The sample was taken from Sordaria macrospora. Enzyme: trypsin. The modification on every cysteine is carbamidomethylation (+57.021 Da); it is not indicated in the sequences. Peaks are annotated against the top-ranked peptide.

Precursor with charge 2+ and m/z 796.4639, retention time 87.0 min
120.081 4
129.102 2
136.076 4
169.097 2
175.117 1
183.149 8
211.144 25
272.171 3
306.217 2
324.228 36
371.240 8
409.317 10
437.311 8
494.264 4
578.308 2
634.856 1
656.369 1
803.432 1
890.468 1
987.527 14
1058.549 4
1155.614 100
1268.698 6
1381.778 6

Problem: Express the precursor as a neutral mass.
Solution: M = (m/z − 1.00728) × 2 = 1590.913 Da.

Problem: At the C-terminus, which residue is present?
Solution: That is arginine (R).

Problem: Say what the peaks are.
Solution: y1 (175.117); y2 (272.171); y3 (371.240); y6 (656.369); y7 (803.432); y8 (890.468); y9 (987.527); y9 2+ (494.264); y10 (1058.549); y11 (1155.614); y11 2+ (578.308); y12 (1268.698); y12 2+ (634.856); y13 (1381.778); b2 (211.144); b3 (324.228); b4 (437.311); b3-H2O (306.217); a2 (183.149); a4 (409.317); int PA (169.097); imm F (120.081)

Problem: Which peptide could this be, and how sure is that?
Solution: IPLLPAPSFAVDVPR
Certainty: 99%

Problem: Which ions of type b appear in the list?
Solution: b2, b3 and b4.

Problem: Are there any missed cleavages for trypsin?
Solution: None present.

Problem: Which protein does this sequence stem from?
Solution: histidinol-phosphate transaminase (SMACR_00990, A0A8S8ZLS9), residues 152 to 166.

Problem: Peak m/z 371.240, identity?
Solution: m/z 371.240, ion y3, the last 3 residues (VPR), charge 1+.